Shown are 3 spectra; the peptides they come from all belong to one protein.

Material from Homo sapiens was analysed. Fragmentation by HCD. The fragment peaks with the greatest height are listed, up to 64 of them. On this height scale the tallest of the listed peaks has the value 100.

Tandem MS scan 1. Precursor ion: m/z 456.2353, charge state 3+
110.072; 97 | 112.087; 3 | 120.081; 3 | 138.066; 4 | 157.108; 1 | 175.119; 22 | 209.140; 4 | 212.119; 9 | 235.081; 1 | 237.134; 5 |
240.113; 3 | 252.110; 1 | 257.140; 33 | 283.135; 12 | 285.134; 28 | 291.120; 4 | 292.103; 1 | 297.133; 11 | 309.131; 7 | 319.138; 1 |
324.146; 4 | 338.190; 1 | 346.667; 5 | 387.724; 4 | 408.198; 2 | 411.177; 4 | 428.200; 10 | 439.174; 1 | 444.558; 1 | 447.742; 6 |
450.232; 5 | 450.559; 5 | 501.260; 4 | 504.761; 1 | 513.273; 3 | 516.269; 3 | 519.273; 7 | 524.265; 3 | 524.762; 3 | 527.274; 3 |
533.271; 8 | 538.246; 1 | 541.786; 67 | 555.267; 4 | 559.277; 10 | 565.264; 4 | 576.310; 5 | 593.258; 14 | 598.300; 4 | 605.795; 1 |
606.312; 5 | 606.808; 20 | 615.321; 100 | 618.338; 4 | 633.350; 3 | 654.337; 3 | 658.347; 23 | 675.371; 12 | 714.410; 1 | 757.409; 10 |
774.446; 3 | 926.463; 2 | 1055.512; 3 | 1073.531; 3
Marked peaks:
| m/z | ion |
|---|---|
| 175.119 | y1 |
| 576.310 | y4 |
| 675.371 | y5 |
| 338.190 | y5++ |
| 774.446 | y6 |
| 387.724 | y6++ |
| 513.273 | y8++ |
| 541.786 | y9++ |
| 615.321 | y10++ |
| 285.134 | b2 |
| 593.258 | b5 |
| 297.133 | b5++ |
| 346.667 | b6++ |
| 157.108 | y1-H2O |
| 559.277 | y4-NH3 |
| 658.347 | y5-NH3 |
| 757.409 | y6-NH3 |
| 447.742 | y7-NH3++ |
| 504.761 | y8-NH3++ |
| 533.271 | y9-NH3++ |
| 606.808 | y10-NH3++ |
| 324.146 | b3-H2O |
| 439.174 | b4-NH3 |
| 257.140 | a2 |
| 565.264 | a5 |
| 450.232 | precursor-H2O+++ |
| 450.559 | precursor-NH3+++ |
| 209.140 | internal HV-CO |
| 237.134 | internal HV |
| 252.110 | internal NH |
| 309.131 | internal GNH |
| 319.138 | internal FGN |
| 408.198 | internal GNHV |
| 501.260 | internal VMNR |
| 110.072 | imm. H |
| 112.087 | imm. R-NH3 |
| 120.081 | imm. F |
Putative IDs:
1. HFGNHVVMNRR 0.99

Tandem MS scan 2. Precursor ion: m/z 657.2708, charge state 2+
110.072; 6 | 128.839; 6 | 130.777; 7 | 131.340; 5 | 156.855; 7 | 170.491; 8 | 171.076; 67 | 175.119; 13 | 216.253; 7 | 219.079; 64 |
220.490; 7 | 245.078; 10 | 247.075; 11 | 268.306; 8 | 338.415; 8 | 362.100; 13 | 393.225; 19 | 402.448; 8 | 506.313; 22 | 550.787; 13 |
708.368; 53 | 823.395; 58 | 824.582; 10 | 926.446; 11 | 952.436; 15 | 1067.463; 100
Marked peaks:
| m/z | ion |
|---|---|
| 175.119 | y1 |
| 393.225 | y3 |
| 506.313 | y4 |
| 708.368 | y6 |
| 823.395 | y7 |
| 952.436 | y8 |
| 1067.463 | y9 |
| 247.075 | b2 |
| 362.100 | b3 |
| 219.079 | a2 |
| 245.078 | internal DE |
Putative IDs:
1. DMDEDSDIAFR 0.99

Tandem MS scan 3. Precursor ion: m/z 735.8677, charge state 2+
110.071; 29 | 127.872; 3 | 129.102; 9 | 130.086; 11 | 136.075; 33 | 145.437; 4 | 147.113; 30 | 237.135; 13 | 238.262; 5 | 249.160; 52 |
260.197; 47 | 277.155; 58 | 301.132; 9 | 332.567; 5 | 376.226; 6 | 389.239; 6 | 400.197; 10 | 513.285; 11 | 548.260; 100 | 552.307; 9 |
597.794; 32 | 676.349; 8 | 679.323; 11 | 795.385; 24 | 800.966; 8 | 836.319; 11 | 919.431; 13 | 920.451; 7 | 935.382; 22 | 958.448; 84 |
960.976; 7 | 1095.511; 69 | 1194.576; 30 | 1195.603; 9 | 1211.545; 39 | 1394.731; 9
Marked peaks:
| m/z | ion |
|---|---|
| 147.113 | y1 |
| 260.197 | y2 |
| 389.239 | y3 |
| 552.307 | y4 |
| 795.385 | y6 |
| 958.448 | y7 |
| 1095.511 | y8 |
| 548.260 | y8++ |
| 1194.576 | y9 |
| 597.794 | y9++ |
| 679.323 | y10++ |
| 277.155 | b2 |
| 376.226 | b3 |
| 513.285 | b4 |
| 676.349 | b5 |
| 919.431 | b7 |
| 1211.545 | b9 |
| 129.102 | y1-H2O |
| 130.086 | y1-NH3 |
| 249.160 | a2 |
| 237.135 | internal VH |
| 301.132 | internal HY |
| 400.197 | internal YVH |
| 110.071 | imm. H |
| 136.075 | imm. Y |
Putative IDs:
1. IYVHYNEYEIK 0.99

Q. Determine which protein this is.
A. Galactoside-binding soluble lectin 13 (LGALS13, Q9UHV8).

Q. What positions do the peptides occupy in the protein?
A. DMDEDSDIAFR (43-53), HFGNHVVMNRR (57-67), IYVHYNEYEIK (93-103).

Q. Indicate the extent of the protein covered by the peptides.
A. The covered part amounts to 33 of 139 residues (24%).